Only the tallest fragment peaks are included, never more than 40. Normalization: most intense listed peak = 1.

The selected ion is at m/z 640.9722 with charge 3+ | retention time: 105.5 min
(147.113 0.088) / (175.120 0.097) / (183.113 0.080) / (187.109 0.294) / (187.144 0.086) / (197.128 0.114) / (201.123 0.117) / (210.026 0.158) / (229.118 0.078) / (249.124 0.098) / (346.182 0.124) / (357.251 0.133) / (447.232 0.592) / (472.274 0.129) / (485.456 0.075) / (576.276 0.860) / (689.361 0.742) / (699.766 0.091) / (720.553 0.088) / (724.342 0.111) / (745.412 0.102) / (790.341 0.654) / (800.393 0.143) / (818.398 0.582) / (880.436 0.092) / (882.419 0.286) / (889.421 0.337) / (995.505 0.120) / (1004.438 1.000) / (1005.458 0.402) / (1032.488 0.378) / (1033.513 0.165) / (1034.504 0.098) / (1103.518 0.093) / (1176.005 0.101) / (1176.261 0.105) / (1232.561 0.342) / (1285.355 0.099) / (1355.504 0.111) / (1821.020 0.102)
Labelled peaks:
* 175.120 = y1 +R
* 346.182 = y3 +NG
* 447.232 = y4 +T
* 576.276 = y5 +E
* 689.361 = y6 +I
* 818.398 = y7 +E
* 1032.488 = y9 +DV
* 790.341 = b6
* 889.421 = b7 +V
* 1004.438 = b8 +D
* 1103.518 = b9 +V
* 1232.561 = b10 +E
* 800.393 = y7-H2O
* 201.123 = internal-EV-CO
* 229.118 = internal-EV
Candidate: ERFNNEVDVEIETNGR, 0.99
Formula: C79H125N25O31 | Theoretical neutral mass: 1919.8973 Da | Intensity explained: 65% | Cleavages seen: 9 of 15 | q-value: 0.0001 | Measured neutral mass: 1919.895 Da | Order not shown by the fragments: E1-E6, N14-G15

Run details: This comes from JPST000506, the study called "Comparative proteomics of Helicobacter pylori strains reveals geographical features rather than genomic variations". Proteolytic enzyme: trypsin.